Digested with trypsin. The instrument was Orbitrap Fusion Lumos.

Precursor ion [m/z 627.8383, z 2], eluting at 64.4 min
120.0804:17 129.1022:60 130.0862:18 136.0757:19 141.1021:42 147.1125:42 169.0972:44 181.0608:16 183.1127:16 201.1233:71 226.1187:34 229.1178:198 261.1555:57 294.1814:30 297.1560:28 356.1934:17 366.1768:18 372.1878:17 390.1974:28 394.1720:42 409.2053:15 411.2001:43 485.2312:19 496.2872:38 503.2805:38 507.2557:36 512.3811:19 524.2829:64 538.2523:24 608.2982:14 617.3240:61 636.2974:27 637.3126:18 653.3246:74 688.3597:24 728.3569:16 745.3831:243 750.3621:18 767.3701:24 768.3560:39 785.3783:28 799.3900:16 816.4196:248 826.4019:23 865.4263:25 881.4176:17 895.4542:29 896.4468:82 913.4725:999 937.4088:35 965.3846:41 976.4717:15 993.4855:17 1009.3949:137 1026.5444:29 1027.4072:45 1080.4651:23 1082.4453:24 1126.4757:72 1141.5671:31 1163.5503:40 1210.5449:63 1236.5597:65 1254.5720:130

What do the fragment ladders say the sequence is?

Given a precursor m/z of 627.8383 and a charge of 2+, the neutral mass equals 1253.662 Da.

y ions: C-terminus first, starting mass water plus a proton (19.018):
y1 147.1125: +128.0947 = K
y2 261.1555: +114.0430 = N
y3 390.1974: +129.0419 = E
y4 503.2805: +113.0831 = L/I
y5 617.3240: +114.0435 = N
y6 688.3597: +71.0357 = A
y7 745.3831: +57.0234 = G
y8 816.4196: +71.0365 = A
y9 913.4725: +97.0529 = P
How far from the last y ion to MH+? 341.20 = a stretch that the mass alone does not identify

What the steps support is [341.20 Da]PAGANLENK; they leave the rest open. I and L are not distinguished.

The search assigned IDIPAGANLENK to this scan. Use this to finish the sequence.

Gap 341.20 -> IDI (341.195)
Calculated mass 1253.662 Da; observed 1253.662 Da.

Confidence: 0.99
Assigned peaks: [(147.1125, "y1"), (261.1555, "y2"), (390.1974, "y3"), (503.2805, "y4"), (617.3240, "y5"), (688.3597, "y6"), (745.3831, "y7"), (816.4196, "y8"), (913.4725, "y9"), (229.1178, "b2"), (129.1022, "y1-H2O"), (130.0862, "y1-NH3"), (372.1878, "y3-H2O"), (728.3569, "y7-NH3"), (799.3900, "y8-NH3"), (895.4542, "y9-H2O"), (896.4468, "y9-NH3"), (201.1233, "a2"), (141.1021, "int PA-CO"), (169.0972, "int PA"), (226.1187, "int PAG"), (297.1560, "int PAGA"), (356.1934, "int GANL"), (411.2001, "int PAGAN"), (524.2829, "int PAGANL")]